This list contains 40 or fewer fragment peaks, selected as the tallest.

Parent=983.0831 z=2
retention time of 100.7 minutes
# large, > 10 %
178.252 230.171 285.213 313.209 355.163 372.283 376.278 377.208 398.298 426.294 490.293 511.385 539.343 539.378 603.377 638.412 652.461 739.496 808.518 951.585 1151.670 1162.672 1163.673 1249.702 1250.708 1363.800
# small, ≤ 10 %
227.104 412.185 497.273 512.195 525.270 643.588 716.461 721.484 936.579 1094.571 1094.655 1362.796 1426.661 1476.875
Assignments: 230.171: tag ion | 355.163: internal-PEQ | 376.278: y1 | 377.208: b1 | 412.185: internal-PEQG | 426.294: b2-CH4SO | 490.293: b2 | 525.270: internal-PEQGI | 539.343: y2 | 539.378: b3-CH4SO | 603.377: b3 | 638.412: y3 | 652.461: b4-CH4SO | 716.461: b4 | 739.496: b5-CH4SO | 808.518: y5 | 936.579: y6 | 1162.672: y8 | 1163.673: y8 13C | 1249.702: y9 | 1250.708: y9 13C | 1362.796: y10 | 1363.800: y10 13C
Candidate: [TMT6plex]-M[Oxidation]IILSPEQGIVYK[TMT6plex]
Reliability: confident, 99%
Elemental formula: C85[13C]8H155N17[15N]2O24S; Precursor error: +4.8 ppm; Share of listed intensity explained: 65%; Cleavages seen: 10 of 12; From protein: CoA-substrate-specific enzyme activase (Dhaf_2933, B8FYN3); Location: 18-30; Species: Desulfitobacterium hafniense; Neutral mass: 1964.152 Da; Residues whose order the peaks leave open: P6-E7, G9-I10

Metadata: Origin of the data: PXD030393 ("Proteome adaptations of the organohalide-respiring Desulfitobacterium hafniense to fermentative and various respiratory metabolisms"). The sample was obtained from Desulfitobacterium hafniense DCB-2. Conditions of this sample: strain: DCB-2; material: cells; extract: OFF-Gel peptide fraction; fraction: 04. Proteins were digested with trypsin. Acquired on Orbitrap Fusion Lumos with HCD.